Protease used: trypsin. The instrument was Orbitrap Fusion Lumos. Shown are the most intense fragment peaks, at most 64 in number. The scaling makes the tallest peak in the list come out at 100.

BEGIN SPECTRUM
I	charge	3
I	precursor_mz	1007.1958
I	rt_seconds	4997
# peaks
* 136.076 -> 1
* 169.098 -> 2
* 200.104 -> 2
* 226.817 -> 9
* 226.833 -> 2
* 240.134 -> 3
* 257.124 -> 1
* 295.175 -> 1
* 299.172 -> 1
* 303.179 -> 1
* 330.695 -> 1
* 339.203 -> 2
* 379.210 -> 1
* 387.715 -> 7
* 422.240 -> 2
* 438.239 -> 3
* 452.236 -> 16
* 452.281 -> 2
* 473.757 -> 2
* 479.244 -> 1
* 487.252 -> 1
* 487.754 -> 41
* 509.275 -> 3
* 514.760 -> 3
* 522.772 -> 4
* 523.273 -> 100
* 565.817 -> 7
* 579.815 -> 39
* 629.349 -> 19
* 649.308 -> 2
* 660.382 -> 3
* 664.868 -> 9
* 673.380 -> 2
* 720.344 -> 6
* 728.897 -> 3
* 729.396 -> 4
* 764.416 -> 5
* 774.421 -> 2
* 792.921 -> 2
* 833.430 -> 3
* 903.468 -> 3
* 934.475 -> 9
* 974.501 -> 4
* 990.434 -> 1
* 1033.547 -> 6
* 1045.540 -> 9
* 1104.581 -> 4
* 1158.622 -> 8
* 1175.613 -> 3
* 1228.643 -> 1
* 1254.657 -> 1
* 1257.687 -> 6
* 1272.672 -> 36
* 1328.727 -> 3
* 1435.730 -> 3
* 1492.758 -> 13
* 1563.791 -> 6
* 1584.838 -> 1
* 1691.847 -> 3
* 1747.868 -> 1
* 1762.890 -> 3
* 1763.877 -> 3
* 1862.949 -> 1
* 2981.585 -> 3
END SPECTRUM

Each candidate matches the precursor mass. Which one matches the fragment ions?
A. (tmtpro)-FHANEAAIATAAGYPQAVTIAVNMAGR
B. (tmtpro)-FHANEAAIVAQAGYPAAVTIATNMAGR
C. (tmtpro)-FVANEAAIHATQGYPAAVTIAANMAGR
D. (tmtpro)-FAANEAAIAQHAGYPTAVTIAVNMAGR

(tmtpro)-FHANEAAIVAQAGYPAAVTIATNMAGR, candidate B. Number of matched b and y ions: 15 for A, 36 for B, 8 for C and 2 for D.

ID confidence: 99%
Marked peaks:
* 136.076 = Imm-Y
* 169.098 = internal-PA
* 200.104 = internal-AQ
* 240.134 = internal-PAA
* 257.124 = internal-QAG
* 295.175 = b2^2+
* 299.172 = internal-VAQ
* 303.179 = y3
* 330.695 = b3^2+
* 339.203 = internal-PAAV
* 387.715 = b4^2+
* 452.236 = b5^2+
* 452.281 = b1
* 479.244 = b6-17^2+
* 487.754 = b6^2+
* 514.760 = b7-17^2+
* 523.273 = b7^2+
* 579.815 = b8^2+
* 629.349 = b9^2+
* 649.308 = y6
* 660.382 = b3
* 664.868 = b10^2+
* 720.344 = y7
* 728.897 = b11^2+
* 729.396 = b11^2+ isotope
* 764.416 = b12^2+
* 774.421 = b4
* 792.921 = b13^2+
* 833.430 = y8
* 903.468 = b5
* 934.475 = y9
* 974.501 = b6
* 1033.547 = y10
* 1045.540 = b7
* 1104.581 = y11
* 1158.622 = b8
* 1175.613 = y12
* 1254.657 = y13-18
* 1257.687 = b9
* 1272.672 = y13
* 1328.727 = b10
* 1435.730 = y14
* 1492.758 = y15
* 1563.791 = y16
* 1584.838 = b13
* 1691.847 = y17
* 1762.890 = y18